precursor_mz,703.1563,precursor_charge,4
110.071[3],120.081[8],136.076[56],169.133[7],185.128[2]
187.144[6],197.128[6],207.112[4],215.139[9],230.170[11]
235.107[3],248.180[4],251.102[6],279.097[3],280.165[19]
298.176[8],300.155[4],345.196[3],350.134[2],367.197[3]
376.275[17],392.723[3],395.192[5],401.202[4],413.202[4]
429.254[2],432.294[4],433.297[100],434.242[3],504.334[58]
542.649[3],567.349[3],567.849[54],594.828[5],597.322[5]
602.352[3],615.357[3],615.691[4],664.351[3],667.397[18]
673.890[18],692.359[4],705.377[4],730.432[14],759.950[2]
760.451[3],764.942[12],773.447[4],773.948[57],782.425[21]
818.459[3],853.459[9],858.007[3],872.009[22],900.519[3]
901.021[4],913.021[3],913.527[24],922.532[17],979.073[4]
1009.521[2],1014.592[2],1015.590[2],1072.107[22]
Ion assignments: 120.081 Imm-F; 136.076 Imm-Y; 169.133 PV-28 internal; 185.128 AL internal; 187.144 TL-28 internal; 197.128 PV internal; 207.112 YA-28 internal; 215.139 TL internal; 230.170 whole tag; 235.107 YA internal; 251.102 DY-28 internal; 279.097 DY internal; 280.165 LSP-18 internal; 298.176 LSP internal; 300.155 LAD internal; 345.196 b1; 350.134 ADY internal; 376.275 y1; 401.202 TLAD internal; 413.202 PDLS internal; 433.297 y2; 504.334 y3; 567.849 b6^2; 597.322 PVTLAD internal; 664.351 b4; 667.397 y4; 673.890 b8^2; 730.432 b9^2; 764.942 b10-18^2; 773.447 y18^3; 773.948 b10^2; 782.425 y5; 853.459 y6; 872.009 b12^2; 913.527 b13-18^2; 922.532 b13^2; 979.073 b14^2; 1014.592 b15^2; 1072.107 b16^2
Best hit: [TMT6plex]-DFTALK[TMT6plex]PDLSPVTLADYAGK[TMT6plex], probability 0.99
Mods: a TMT 6/10/11-plex tag on the N-terminus, a TMT 6/10/11-plex tag on K6 and a TMT 6/10/11-plex tag on K20
Monoisotopic mass: 2808.5882 Da
Explained intensity: 89%
Bonds covered: 15 of 19
Measured neutral mass: 2808.596 Da
Order taken from the database: T3-A4, L5-K6, P7-D8, P11-V12

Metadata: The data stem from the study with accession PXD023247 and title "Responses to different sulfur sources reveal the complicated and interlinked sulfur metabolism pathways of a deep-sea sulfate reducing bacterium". Organism(s): Oceanidesulfovibrio marinus. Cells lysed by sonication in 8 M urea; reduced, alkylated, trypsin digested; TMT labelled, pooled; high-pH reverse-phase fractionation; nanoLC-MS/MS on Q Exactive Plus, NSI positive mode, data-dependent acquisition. The sample: run type: fraction series; strain: CS1; material: cells. Proteins were subjected to digestion with trypsin. Instrument: Q Exactive Plus; fragmentation: HCD.